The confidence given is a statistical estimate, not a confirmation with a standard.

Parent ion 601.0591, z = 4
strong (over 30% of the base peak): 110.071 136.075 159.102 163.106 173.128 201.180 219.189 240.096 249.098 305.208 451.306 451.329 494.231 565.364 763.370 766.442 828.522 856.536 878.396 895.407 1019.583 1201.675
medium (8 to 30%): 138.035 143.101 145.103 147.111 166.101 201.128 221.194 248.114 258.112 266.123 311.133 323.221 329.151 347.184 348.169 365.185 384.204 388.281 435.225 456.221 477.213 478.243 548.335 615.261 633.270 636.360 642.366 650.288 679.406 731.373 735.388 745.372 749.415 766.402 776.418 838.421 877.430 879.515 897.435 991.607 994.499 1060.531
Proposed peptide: QHVESSLGGVTVEQAISNNK[iTRAQ8plex], almost certain
Explained intensity: 39%
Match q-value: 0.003
Organism: Arachis hypogaea
Observed mass: 2400.207 Da
Order taken from the database: Q1-H2, S5-G8, T11-A15
Peaks accounted for:
ion	m/z
y1+	451.329
y2+	565.364
y3+	679.406
y4+	766.442
y5+	879.515
b2+	266.123
b3+	365.185
b4+	494.231
b8+	838.421
b9+	895.407
b10+	994.499
y2-NH3+	548.335
y4-NH3+	749.415
b2-H2O+	248.114
b2-NH3+	249.098
b3-H2O+	347.184
b3-NH3+	348.169
b4-NH3+	477.213
b6-H2O+	650.288
b7-H2O+	763.370
b9-H2O+	877.430
b9-NH3+	878.396
internal-EQA-H2O	311.133
internal-EQA	329.151
immonium H	110.071
cleaved tag	305.208

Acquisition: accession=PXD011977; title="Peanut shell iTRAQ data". The specimen is from Arachis hypogaea. Sample conditions: run type: fraction series; material: shell; extract: high-pH reversed-phase peptide fraction; itraq channels: mixed treatment conditions. The peptides result from digestion with trypsin. Instrument for these spectra: TripleTOF 5600.